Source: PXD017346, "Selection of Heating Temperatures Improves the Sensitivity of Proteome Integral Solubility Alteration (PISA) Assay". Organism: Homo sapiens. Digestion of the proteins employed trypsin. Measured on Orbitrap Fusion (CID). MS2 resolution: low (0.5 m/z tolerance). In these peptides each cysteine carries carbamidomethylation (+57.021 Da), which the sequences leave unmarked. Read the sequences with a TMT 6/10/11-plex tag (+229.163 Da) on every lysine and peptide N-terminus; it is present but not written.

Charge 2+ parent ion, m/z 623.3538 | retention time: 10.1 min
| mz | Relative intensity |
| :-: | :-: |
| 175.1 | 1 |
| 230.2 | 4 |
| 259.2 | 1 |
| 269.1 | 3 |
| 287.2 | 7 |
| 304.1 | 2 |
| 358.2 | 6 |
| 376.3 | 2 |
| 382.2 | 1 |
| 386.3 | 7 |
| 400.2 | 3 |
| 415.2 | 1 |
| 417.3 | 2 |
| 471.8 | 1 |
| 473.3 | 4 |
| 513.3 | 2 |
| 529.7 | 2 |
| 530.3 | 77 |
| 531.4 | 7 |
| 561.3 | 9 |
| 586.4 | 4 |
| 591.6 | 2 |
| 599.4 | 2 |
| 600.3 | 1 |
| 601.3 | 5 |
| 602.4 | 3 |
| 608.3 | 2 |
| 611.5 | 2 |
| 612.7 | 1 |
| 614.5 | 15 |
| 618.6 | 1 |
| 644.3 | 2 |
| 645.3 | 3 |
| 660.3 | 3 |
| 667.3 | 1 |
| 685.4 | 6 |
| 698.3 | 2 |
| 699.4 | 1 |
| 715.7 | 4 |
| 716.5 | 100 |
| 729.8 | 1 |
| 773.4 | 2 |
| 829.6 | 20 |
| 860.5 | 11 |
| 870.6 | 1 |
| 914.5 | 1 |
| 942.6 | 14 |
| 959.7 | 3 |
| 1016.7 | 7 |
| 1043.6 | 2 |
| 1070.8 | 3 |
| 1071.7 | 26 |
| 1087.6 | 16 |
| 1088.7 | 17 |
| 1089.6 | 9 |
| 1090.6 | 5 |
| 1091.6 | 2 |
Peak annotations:
a2+	358.2
b2+	386.3
y3-NH3+	400.2
y3+	417.3
b3+	473.3
y4-NH3+	513.3
y4+	530.3
y4+ isotope	531.4
b4+	601.3
p-H2O++	614.5
y5+	645.3
b5+	716.5
y6+	773.4
b6+	829.6
y7+	860.5
b7+	942.6
y8+	959.7
b8+	1071.7
Peptide call: GVSQDLLER 99%
Modified residues: only the fixed ones | Share of listed intensity explained: 69% | Protein's organism: Homo sapiens | Stretches of unproven order: none